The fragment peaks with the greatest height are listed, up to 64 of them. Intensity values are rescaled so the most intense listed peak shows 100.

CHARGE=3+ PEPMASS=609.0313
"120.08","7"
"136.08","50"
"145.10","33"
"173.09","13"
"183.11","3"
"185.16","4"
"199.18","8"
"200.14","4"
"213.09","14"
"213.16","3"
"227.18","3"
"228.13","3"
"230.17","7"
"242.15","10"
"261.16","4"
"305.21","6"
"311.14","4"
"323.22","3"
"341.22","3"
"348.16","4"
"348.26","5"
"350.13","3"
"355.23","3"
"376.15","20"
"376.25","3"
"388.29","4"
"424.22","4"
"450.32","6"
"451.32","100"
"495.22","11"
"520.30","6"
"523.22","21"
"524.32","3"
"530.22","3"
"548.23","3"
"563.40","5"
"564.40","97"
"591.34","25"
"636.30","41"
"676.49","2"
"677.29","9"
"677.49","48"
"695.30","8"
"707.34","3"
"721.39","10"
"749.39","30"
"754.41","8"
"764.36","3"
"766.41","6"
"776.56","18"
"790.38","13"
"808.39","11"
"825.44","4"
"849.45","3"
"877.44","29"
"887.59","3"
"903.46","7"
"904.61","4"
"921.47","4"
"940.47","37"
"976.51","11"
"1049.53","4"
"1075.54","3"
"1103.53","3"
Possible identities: {"TAPDYFLLQVLLK(tmtpro)": "99%"}
Mods: a TMTpro tag on K13; Chemical formula: C82[13C]7H142N16[15N]2O22; Calculated monoisotopic mass: 1824.0722 Da; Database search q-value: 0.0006; Order not shown by the fragments: T1-A2, P3-Y5
Fragment annotation: 120.08 -> imm. F | 136.08 -> imm. Y | 145.10 -> a2 | 173.09 -> b2 | 185.16 -> int VL-CO | 199.18 -> int LL-CO | 200.14 -> int QV-CO | 213.09 -> int PD | 213.16 -> int VL | 227.18 -> int LL | 228.13 -> int QV | 242.15 -> a3 | 261.16 -> int FL | 305.21 -> intact tag | 311.14 -> int YF | 341.22 -> int LQV | 355.23 -> int LLQ | 376.15 -> int PDY | 424.22 -> int YFL | 451.32 -> y1 | 523.22 -> int PDYF | 530.22 -> b5-H2O | 548.23 -> b5 | 564.40 -> y2 | 636.30 -> int PDYFL | 677.29 -> b6-H2O | 677.49 -> y3 | 695.30 -> b6 | 749.39 -> int PDYFLL | 776.56 -> y4 | 790.38 -> b7-H2O | 808.39 -> b7 | 887.59 -> y5-NH3 | 903.46 -> b8-H2O | 904.61 -> y5 | 921.47 -> b8 | 1049.53 -> b9

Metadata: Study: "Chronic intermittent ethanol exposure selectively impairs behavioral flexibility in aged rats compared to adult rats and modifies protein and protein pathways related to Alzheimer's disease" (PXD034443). The sample analysed here came from Rattus norvegicus. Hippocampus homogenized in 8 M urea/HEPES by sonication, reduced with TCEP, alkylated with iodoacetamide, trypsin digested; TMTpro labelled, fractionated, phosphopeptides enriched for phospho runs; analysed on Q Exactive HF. Experimental condition: material: hippocampus; time: young adult (8 weeks old at start); tmt mix: ethanol gavage and water gavage rats; fraction: 14. Digestion of the proteins employed trypsin. Instrument for these spectra: Q Exactive HF.